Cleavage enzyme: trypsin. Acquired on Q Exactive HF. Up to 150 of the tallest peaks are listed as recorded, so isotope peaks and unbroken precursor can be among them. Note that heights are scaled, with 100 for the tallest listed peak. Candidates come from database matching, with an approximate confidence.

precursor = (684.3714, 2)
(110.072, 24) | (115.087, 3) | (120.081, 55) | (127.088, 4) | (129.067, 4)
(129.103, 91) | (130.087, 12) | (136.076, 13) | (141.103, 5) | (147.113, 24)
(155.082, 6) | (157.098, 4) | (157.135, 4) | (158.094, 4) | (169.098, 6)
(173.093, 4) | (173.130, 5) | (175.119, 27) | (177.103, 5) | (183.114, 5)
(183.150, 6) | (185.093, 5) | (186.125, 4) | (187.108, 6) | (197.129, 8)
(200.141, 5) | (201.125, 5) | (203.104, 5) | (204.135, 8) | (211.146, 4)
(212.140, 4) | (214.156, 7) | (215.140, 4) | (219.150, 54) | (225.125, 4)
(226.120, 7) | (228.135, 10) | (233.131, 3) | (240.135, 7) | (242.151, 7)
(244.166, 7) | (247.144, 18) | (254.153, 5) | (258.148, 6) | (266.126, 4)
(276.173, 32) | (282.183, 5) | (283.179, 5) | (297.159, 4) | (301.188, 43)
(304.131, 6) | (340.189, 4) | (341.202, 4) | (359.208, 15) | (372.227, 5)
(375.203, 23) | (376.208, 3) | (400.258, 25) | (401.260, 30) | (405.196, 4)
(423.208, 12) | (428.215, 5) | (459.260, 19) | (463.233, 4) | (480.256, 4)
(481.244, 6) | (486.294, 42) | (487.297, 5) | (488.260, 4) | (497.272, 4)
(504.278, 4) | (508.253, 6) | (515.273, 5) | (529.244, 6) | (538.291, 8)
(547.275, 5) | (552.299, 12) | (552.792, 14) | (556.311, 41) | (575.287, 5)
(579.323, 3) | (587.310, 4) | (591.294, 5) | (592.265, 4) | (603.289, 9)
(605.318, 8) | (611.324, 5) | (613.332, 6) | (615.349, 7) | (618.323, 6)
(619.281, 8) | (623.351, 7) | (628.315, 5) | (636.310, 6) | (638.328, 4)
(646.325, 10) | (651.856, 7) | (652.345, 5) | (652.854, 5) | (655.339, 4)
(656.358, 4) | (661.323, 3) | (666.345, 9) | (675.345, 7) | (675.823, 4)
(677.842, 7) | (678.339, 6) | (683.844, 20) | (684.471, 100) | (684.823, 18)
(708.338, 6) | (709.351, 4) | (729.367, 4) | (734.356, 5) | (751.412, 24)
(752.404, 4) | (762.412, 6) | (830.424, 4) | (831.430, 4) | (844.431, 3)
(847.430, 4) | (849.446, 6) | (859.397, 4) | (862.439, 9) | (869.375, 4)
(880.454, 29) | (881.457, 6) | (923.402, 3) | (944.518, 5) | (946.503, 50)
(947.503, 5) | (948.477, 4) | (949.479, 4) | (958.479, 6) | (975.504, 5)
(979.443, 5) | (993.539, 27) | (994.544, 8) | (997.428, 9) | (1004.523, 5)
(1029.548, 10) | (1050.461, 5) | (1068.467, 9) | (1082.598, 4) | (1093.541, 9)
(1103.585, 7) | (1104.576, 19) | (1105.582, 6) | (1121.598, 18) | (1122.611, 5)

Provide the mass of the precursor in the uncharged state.
Computed: 1366.728 Da. Method: (m/z − 1.00728) × 2.

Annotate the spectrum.
147.113 = y1; 486.294 = y4; 623.351 = y5; 751.412 = y7; 880.454 = y8; 993.539 = y9; 497.272 = y9 2+; 1121.598 = y10; 247.144 = b2; 375.203 = b3; 611.324 = b11 2+; 129.103 = y1-H2O; 130.087 = y1-NH3; 258.148 = y2-H2O; 862.439 = y8-H2O; 1103.585 = y10-H2O; 1104.576 = y10-NH3; 552.299 = y10-H2O 2+; 552.792 = y10-NH3 2+; 481.244 = b9-H2O 2+; 219.150 = a2; 266.126 = int GAH; 340.189 = int PLE; 428.215 = int QLEG; 110.072 = imm H; 120.081 = imm F; 376.208 = b3 isotope; 487.297 = y4 isotope; 881.457 = y8 isotope; 994.544 = y9 isotope; 1105.582 = y10-NH3 isotope; 1122.611 = y10 isotope

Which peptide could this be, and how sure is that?
FVQLEGAHPLEK - secure, 99%

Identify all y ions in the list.
y1, y4, y5, y7, y8, y9 and y10.

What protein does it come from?
Nucleolar complex protein 4 homolog (NOC4L, Q9BVI4), residues 125 to 136.

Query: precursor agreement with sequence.
Against the calculated m/z of 684.3695, the error is +2.7 ppm.

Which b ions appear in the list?
b2, b3 and b11.